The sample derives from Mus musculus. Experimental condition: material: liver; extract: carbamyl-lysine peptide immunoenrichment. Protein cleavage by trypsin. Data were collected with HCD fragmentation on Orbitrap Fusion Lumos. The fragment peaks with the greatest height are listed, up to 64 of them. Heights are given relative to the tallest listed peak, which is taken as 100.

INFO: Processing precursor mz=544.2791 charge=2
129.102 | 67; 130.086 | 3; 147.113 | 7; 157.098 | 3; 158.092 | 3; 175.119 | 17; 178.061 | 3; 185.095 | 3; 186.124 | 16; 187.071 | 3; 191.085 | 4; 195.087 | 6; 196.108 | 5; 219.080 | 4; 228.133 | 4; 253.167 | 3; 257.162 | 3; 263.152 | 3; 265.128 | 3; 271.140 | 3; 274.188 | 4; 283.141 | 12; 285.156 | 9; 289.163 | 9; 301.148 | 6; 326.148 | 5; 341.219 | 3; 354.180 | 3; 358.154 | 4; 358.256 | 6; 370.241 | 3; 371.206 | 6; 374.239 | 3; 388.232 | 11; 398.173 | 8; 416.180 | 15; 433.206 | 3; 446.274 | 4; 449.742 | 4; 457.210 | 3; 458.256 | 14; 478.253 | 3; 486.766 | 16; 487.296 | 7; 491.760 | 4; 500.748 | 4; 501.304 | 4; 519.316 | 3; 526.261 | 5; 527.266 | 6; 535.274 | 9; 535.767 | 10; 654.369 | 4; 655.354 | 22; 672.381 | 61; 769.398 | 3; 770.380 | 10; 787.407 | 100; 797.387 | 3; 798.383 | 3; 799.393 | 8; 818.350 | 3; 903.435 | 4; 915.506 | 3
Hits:
  DGKDQGVNVR: confident
PTMs: none
Elemental formula: C43H74N16O17
Calculated monoisotopic mass: 1086.5418 Da
Precursor error: +1.7 ppm
Explained intensity: 75%
Cleavages seen: 8 of 9
Stretches of unproven order: Q5-G6
Marked peaks: internal GV-CO = 129.102 | internal GV = 157.098 | y1-NH3+ = 158.092 | y1+ = 175.119 | internal GK = 186.124 | y2-NH3+ = 257.162 | internal GVN = 271.140 | y2+ = 274.188 | b3-H2O+ = 283.141 | internal QGV = 285.156 | b3+ = 301.148 | y3-NH3+ = 371.206 | y3+ = 388.232 | b4-H2O+ = 398.173 | b4+ = 416.180 | y8-NH3++ = 449.742 | y8++ = 458.256 | y9-NH3++ = 478.253 | y9++ = 486.766 | y4+ = 487.296 | precursor-H2O++ = 535.274 | precursor-NH3++ = 535.767 | y6-NH3+ = 655.354 | y6+ = 672.381 | y7-H2O+ = 769.398 | y7-NH3+ = 770.380 | y7+ = 787.407 | y8+ = 915.506